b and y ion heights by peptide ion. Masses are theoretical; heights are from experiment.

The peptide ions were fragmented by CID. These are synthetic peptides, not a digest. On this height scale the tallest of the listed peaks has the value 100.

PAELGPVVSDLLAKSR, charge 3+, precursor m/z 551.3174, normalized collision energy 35
pk 169.097 8 <b2>
pk 175.119 1 <y1>
pk 195.627 1 <y3(2+)>
pk 231.145 1 <y4(2+)>
pk 262.151 5 <y2>
pk 287.687 2 <y5(2+)>
pk 298.140 22 <b3>
pk 344.229 10 <y6(2+)>
pk 390.246 8 <y3>
pk 401.743 1 <y7(2+)>
pk 411.224 20 <b4>
pk 445.259 7 <y8(2+)>
pk 461.283 21 <y4>
pk 468.245 7 <b5>
pk 494.793 8 <y9(2+)>
pk 544.327 1 <y10(2+)>
pk 565.298 1 <b6>
pk 574.367 15 <y5>
pk 592.854 41 <y11(2+)>
pk 621.364 100 <y12(2+)>
pk 664.366 10 <b7>
pk 677.906 51 <y13(2+)>
pk 687.451 7 <y6>
pk 695.901 1 <b14(2+)>
pk 739.417 1 <b15(2+)>
pk 742.428 97 <y14(2+)>
pk 763.435 5 <b8>
pk 777.946 92 <y15(2+)>
pk 802.478 4 <y7>
pk 850.467 1 <b9>
pk 889.510 16 <y8>
pk 965.494 9 <b10>
pk 988.579 6 <y9>
pk 1078.578 4 <b11>
pk 1087.647 1 <y10>
pk 1184.700 1 <y11>
pk 1191.662 1 <b12>
pk 1241.721 1 <y12>
pk 1262.699 1 <b13>
pk 1354.805 1 <y13>

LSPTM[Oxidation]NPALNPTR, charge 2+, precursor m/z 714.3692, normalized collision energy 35
pk 276.167 1 <y2>
pk 373.219 7 <y3>
pk 384.722 1 <y7(2+)>
pk 399.224 1 <b4>
pk 487.262 8 <y4>
pk 515.261 1 <y9(2+)>
pk 546.259 1 <b5>
pk 565.785 1 <y10(2+)>
pk 600.346 1 <y5>
pk 614.311 100 <y11(2+)>
pk 657.827 4 <y12(2+)>
pk 660.302 2 <b6>
pk 671.383 1 <y6>
pk 757.355 1 <b7>
pk 768.436 7 <y7>
pk 882.479 4 <y8>
pk 941.476 4 <b9>
pk 1029.515 2 <y9>
pk 1055.519 5 <b10>
pk 1130.562 1 <y10>
pk 1152.572 1 <b11>
pk 1227.615 2 <y11>
pk 1253.620 1 <b12>
pk 1314.647 1 <y12>

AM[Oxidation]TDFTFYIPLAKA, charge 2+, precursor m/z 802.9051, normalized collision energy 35
pk 289.187 5 <y3>
pk 320.127 1 <b3>
pk 388.239 1 <y7(2+)>
pk 402.271 2 <y4>
pk 435.154 4 <b4>
pk 499.324 100 <y5>
pk 512.297 2 <y9(2+)>
pk 582.223 6 <b5>
pk 612.408 22 <y6>
pk 643.345 2 <y11(2+)>
pk 683.271 20 <b6>
pk 758.381 40 <b13(2+)>
pk 767.387 17 <y13(2+)>
pk 775.471 21 <y7>
pk 830.339 9 <b7>
pk 922.540 22 <y8>
pk 993.402 24 <b8>
pk 1023.587 19 <y9>
pk 1106.486 58 <b9>
pk 1170.656 9 <y10>
pk 1203.539 1 <b10>
pk 1285.683 5 <y11>
pk 1316.623 16 <b11>
pk 1386.730 13 <y12>
pk 1387.660 19 <b12>